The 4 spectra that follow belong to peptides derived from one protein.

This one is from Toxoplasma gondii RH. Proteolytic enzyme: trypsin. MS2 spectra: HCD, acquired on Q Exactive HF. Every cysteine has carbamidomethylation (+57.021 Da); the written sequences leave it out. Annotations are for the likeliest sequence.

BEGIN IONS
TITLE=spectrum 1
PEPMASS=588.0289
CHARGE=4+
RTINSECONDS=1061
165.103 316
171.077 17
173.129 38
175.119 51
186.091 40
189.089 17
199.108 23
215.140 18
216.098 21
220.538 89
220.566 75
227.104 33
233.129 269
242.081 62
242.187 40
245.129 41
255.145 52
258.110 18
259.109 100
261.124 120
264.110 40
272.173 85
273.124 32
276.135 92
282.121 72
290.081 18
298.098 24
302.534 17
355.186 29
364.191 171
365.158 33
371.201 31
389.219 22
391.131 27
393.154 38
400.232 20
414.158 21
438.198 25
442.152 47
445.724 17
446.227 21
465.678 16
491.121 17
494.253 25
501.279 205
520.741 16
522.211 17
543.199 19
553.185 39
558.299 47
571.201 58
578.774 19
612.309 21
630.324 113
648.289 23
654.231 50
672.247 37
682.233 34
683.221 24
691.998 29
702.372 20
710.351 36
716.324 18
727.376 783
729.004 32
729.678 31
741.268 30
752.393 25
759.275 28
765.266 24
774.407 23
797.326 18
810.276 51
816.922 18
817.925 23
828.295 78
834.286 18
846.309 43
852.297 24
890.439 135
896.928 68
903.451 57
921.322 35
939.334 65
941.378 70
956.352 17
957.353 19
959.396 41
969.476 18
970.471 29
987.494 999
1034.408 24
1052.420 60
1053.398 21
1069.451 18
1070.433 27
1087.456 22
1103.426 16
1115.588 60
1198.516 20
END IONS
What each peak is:
175.119: y1 +R
272.173: y2 +P
400.232: y3 +Q
501.279: y4 +T
630.324: y5 +E
727.376: y6 +P
364.191: y6^2+
890.439: y7 +Y
445.724: y7^2+
987.494: y8 +P
494.253: y8^2+
1115.588: y9 +K
558.299: y9^2+
752.393: y13^2+
816.922: y14^2+ +E
896.928: y15^2+ +C
691.998: y18^3+ +SGH
276.135: b2 +FQ
1034.408: b9
255.145: y2-NH3
612.309: y5-H2O
710.351: y6-NH3
355.186: y6-H2O^2+
969.476: y8-H2O
970.471: y8-NH3
259.109: b2-NH3
465.678: b8-NH3^2+
1103.426: b10-H2O
171.077: TS-H2O internal
189.089: TS internal
199.108: PE-CO internal
216.098: QS internal
227.104: PE internal
233.129: PY-CO internal
242.187: LK internal
261.124: PY internal
264.110: SGH-H2O internal
282.121: SGH internal
290.081: CE internal
298.098: HC internal
389.219: KPY internal
391.131: CET internal
442.152: SGHC internal
716.324: PYPETQ internal
Match: FQSGHCETSSLKPYPETQPR
Match probability: 99%
Runners-up: none in contention

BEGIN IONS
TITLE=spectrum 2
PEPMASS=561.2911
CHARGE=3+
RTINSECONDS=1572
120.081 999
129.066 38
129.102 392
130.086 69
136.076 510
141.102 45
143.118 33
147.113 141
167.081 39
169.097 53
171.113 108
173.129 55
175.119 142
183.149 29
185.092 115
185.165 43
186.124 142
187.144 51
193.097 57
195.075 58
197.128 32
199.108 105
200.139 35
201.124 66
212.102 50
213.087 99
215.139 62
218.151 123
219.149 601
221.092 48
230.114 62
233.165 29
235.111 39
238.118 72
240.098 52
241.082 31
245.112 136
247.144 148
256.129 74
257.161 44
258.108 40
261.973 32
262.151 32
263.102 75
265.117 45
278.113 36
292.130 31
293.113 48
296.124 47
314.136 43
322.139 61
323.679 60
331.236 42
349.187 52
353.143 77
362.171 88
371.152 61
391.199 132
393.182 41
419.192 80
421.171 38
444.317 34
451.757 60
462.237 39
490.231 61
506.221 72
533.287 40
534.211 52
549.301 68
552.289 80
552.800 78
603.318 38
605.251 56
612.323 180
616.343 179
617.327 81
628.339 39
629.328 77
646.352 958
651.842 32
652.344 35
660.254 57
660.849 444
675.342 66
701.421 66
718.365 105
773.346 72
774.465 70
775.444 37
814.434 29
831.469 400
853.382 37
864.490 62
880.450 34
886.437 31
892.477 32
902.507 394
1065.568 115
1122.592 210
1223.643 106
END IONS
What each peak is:
175.119: y1 +R
262.151: y2 +S
349.187: y3 +S
549.301: y5 +SL
646.352: y6 +P
323.679: y6^2+
831.469: y8 +GK
902.507: y9 +A
451.757: y9^2+
1065.568: y10 +Y
533.287: y10^2+
1122.592: y11 +G
1223.643: y12 +T
612.323: y12^2+
660.849: y13^2+ +P
718.365: y14^2+ +D
247.144: b2 +VF
362.171: b3 +D
628.339: y6-H2O
629.328: y6-NH3
603.318: y12-H2O^2+
651.842: y13-H2O^2+
219.149: a2
129.066: AG internal
167.081: PS-H2O internal
171.113: PT-CO internal
173.129: SL-CO internal
185.092: PS internal
186.124: GK internal
193.097: GY-CO internal
199.108: PT internal
201.124: SL internal
213.087: DP internal
221.092: GY internal
238.118: PTG-H2O internal
256.129: PTG internal
257.161: AGK internal
263.102: FD internal
292.130: GYA internal
296.124: DPT-H2O internal
314.136: DPT internal
322.139: TGY internal
419.192: PTGY internal
490.231: PTGYA internal
120.081: Imm-F
136.076: Imm-Y
652.344: y13-H2O^2+ isotope
Match: VFDPTGYAGKPSLSSR
Match probability: 99%
Runners-up: none in contention

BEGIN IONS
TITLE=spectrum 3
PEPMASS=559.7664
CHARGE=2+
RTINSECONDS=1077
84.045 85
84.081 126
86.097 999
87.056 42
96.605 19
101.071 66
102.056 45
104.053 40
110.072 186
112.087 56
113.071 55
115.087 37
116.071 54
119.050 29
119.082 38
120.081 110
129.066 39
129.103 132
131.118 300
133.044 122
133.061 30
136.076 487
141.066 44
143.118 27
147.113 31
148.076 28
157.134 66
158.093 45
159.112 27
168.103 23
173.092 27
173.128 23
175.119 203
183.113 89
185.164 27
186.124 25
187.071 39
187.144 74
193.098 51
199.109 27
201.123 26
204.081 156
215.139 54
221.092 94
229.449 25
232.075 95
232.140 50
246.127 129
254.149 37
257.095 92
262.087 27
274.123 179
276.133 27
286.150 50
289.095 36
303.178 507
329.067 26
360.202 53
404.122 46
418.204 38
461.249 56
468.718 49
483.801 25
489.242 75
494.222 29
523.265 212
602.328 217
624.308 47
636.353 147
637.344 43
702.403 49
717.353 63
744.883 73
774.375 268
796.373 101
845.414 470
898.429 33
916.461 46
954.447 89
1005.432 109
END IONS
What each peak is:
175.119: y1 +R
303.178: y2 +Q
418.204: y3 +D
489.242: y4 +A
602.328: y5 +L
717.353: y6 +D
774.375: y7 +G
845.414: y8 +A
274.123: b2 +IC
158.093: y1-NH3
286.150: y2-NH3
494.222: y9-H2O^2+
246.127: a2
129.066: AG internal
187.071: AD internal
204.081: CA-CO internal
232.075: CA internal
289.095: CAG internal
404.122: CAGD internal
84.045: Imm-Q-NH3
86.097: Imm-L/I
101.071: Imm-Q
112.087: Imm-R-NH3
133.044: Imm-C(cam)
Match: ICAGDLADQR
Match probability: 99%
Runners-up: none in contention

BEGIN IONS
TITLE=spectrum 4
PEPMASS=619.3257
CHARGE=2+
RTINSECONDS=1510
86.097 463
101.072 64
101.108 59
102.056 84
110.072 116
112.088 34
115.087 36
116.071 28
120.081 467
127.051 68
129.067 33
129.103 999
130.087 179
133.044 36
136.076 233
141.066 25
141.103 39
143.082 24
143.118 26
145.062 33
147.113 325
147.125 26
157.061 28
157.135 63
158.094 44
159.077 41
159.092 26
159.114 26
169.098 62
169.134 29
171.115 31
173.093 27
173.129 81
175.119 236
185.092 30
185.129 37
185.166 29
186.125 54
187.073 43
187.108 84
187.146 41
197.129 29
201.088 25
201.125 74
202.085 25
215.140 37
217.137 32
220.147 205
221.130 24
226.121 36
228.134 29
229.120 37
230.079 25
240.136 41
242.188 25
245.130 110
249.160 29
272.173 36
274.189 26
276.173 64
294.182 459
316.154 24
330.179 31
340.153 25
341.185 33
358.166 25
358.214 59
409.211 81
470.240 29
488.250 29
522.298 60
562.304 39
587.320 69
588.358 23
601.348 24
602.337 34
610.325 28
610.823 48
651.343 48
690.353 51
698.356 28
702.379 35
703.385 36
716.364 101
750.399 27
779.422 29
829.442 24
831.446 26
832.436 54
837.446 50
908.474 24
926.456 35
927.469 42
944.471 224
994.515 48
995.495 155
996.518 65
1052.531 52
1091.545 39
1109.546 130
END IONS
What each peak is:
147.113: y1 +K
294.182: y2 +F
409.211: y3 +D
522.298: y4 +L
651.343: y5 +E
750.399: y6 +V
837.446: y7 +S
908.474: y8 +A
995.495: y9 +S
1052.531: y10 +G
1109.546: y11 +G
186.125: b2 +KG
330.179: b4 +GS
488.250: b6 +AS
587.320: b7 +V
716.364: b8 +E
829.442: b9 +L
944.471: b10 +D
1091.545: b11 +F
129.103: y1-H2O
130.087: y1-NH3
276.173: y2-H2O
169.098: b2-NH3
226.121: b3-NH3
470.240: b6-H2O
698.356: b8-H2O
926.456: b10-H2O
101.108: a1
610.325: precursor-H2O^2+
610.823: precursor-NH3^2+
127.051: GS-H2O internal
141.066: SA-H2O internal
145.062: GS internal
159.077: SA internal
159.114: SV-CO internal
187.108: SV internal
201.125: VE-CO internal
202.085: GGS internal
229.120: VE internal
316.154: SVE internal
86.097: Imm-L/I
102.056: Imm-E
120.081: Imm-F
Match: KGGSASVELDFK
Match probability: 99%
Runners-up: none in contention

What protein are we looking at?
Uncharacterized protein (BN1205_033810, A0A125YIU6).

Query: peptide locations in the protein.
VFDPTGYAGKPSLSSR (21-36), ICAGDLADQR (146-155), KGGSASVELDFK (176-187), FQSGHCETSSLKPYPETQPR (292-311).

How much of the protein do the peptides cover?
15% coverage, from 58 of 388 residues.